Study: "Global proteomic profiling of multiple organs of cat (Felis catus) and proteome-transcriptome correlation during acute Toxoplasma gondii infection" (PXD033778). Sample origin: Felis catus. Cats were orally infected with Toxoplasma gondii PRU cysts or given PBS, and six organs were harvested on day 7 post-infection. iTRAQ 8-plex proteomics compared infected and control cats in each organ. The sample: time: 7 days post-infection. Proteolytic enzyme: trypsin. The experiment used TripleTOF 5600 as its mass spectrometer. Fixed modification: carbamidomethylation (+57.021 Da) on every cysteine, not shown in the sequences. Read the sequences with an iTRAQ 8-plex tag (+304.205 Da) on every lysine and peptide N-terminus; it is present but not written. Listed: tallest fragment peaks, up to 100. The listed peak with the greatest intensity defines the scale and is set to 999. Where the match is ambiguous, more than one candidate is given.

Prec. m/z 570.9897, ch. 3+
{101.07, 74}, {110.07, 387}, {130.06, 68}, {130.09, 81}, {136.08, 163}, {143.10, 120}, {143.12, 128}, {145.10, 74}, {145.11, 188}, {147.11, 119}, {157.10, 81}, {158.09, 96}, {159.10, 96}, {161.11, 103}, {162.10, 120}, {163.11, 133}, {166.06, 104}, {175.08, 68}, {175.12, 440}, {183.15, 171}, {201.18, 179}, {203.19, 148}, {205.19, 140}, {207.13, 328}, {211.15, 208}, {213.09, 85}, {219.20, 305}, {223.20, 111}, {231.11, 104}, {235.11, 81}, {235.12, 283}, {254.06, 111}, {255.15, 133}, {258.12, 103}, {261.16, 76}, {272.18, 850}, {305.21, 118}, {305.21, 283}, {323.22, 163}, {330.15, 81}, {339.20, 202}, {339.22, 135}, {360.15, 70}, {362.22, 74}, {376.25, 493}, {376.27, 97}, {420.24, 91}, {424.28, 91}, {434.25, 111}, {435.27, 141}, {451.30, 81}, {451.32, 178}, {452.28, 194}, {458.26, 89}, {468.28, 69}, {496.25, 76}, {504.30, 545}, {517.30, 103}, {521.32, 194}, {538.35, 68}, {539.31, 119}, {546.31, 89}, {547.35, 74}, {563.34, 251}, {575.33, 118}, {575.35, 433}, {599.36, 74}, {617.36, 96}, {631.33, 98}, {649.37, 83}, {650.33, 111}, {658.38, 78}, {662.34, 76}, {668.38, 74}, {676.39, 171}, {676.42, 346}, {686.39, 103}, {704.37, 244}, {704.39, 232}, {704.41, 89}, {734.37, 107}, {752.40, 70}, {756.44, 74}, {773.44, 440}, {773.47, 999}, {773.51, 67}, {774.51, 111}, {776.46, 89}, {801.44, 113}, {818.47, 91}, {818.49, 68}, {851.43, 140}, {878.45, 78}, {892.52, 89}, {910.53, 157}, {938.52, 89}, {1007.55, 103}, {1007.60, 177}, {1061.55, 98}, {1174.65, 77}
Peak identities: 175.12: y1 +R, 435.27: y3 +FL, 563.34: y4 +Q, 676.42: y5 +L, 773.47: y6 +P, 910.53: y7 +H, 376.25: b1 +A, 504.30: b2 +Q, 575.35: b3 +A, 704.39: b4 +E, 801.44: b5 +P, 938.52: b6 +H, 546.31: y4-NH3, 756.44: y6-NH3, 547.35: a3, 773.44: a5, 599.36: int. PLQFL, 110.07: imm(H), 305.21: intact tag
Likeliest peptide: AQAEPHPLQFLR, secure
Theoretical neutral mass: 1709.9520 Da
Backbone bonds with an ion: 10 of 11
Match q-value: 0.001
Source protein: Elongator complex protein 6 (ELP6, A0ABI8AQC8)
Protein positions: 104-115
Organism: Felis catus